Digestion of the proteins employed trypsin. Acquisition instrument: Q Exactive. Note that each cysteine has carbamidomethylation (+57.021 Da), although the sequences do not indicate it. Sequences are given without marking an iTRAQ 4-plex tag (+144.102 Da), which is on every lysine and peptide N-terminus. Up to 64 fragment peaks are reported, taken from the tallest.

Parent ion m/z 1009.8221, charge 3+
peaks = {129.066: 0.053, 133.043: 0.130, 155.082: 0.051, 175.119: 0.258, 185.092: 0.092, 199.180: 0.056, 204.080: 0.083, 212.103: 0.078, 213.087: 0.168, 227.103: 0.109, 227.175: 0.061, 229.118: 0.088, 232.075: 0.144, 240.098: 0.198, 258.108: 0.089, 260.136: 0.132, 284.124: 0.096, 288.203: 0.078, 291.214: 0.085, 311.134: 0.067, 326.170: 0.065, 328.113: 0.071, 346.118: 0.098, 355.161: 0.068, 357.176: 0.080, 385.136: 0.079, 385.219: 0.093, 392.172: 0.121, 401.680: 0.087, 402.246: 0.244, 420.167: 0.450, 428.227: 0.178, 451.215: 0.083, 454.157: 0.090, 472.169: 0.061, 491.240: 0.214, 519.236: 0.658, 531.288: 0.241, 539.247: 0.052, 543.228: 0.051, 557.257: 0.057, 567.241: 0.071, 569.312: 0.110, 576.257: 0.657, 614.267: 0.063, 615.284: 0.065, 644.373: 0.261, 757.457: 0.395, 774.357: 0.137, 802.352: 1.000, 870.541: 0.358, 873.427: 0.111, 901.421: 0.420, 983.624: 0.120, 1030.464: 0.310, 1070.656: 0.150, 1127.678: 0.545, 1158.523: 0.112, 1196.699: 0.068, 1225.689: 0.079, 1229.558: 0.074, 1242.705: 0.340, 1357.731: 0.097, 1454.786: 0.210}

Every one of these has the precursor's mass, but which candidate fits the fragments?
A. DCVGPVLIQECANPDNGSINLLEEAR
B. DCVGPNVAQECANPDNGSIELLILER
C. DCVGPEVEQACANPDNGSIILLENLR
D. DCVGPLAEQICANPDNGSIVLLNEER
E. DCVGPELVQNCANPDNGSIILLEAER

Candidate C, DCVGPEVEQACANPDNGSIILLENLR. How many b and y ions does each candidate match? 5 for A, 5 for B, 19 for C, 5 for D and 6 for E.

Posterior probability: 0.95
Fragment assignments:
175.119	y1+
288.203	y2+
402.246	y3+
531.288	y4+
644.373	y5+
757.457	y6+
870.541	y7+
983.624	y8+
1070.656	y9+
1127.678	y10+
260.136	b1+
420.167	b2+
519.236	b3+
576.257	b4+
802.352	b6+
901.421	b7+
1030.464	b8+
1158.523	b9+
1229.558	b10+
385.219	y3-NH3+
392.172	a2+
491.240	a3+
774.357	a6+
873.427	a7+
155.082	int GP
185.092	int PD-CO
199.180	int II-CO
204.080	int AC-CO
212.103	int NP
213.087	int PD
227.103	int PE
227.175	int II
229.118	int EV
232.075	int AC
240.098	int EQ-H2O
258.108	int EQ
284.124	int GPE
326.170	int PEV
346.118	int CAN
357.176	int VEQ
133.043	immonium C(cam)